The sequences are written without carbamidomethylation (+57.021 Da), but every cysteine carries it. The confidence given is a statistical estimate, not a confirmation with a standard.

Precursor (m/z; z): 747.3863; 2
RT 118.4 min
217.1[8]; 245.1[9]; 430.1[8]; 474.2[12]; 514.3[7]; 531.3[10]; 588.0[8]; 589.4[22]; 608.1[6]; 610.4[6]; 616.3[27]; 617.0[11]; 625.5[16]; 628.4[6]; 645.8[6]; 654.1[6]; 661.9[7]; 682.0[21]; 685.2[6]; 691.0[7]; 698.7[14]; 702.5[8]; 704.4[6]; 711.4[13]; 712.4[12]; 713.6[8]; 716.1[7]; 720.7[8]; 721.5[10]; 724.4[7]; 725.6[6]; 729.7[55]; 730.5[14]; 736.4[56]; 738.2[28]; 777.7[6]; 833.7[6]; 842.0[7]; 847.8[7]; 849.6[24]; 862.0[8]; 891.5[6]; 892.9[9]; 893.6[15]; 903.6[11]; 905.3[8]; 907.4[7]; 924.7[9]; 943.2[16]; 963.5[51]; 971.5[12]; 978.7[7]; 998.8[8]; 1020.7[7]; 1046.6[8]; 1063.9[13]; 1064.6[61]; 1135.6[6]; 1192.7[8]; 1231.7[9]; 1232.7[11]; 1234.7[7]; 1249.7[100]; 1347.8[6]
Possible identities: {"MIGQTNLFDDVLK": "very strong"}
Precursor error: -1.0 ppm; Share of listed intensity explained: 54%; Backbone bonds with an ion: 12 of 12; Protein: Uncharacterized protein (NWMN_1244, A0A0H3K8I0); Stretches of unproven order: none
Ion assignments:
474.2	y_4+
589.4	y_5+
736.4	y_6+
849.6	y_7+
963.5	y_8+
1064.6	y_9+
1192.7	y_10+
1249.7	y_11+
625.5	y_11++
682.0	y_12++
245.1	b_2+
430.1	b_4+
531.3	b_5+
1020.7	b_9+
1135.6	b_10+
1234.7	b_11+
1347.8	b_12+
1046.6	y_9-H2O+
588.0	y_10-H2O++
1231.7	y_11-H2O+
1232.7	y_11-NH3+
514.3	b_5-NH3+
628.4	b_6-NH3+
217.1	a_2+
730.5	a_7+

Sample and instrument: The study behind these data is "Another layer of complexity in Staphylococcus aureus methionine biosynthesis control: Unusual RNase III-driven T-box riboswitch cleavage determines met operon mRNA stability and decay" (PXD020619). Organism of origin: Staphylococcus aureus subsp. aureus str. Newman. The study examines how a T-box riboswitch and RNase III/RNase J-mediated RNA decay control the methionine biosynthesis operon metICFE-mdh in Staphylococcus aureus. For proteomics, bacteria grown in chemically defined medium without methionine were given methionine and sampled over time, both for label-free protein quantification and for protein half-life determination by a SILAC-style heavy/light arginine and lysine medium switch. Protease: trypsin. Peptides were fragmented with CID. Expect fragment mass errors of up to 0.5 m/z.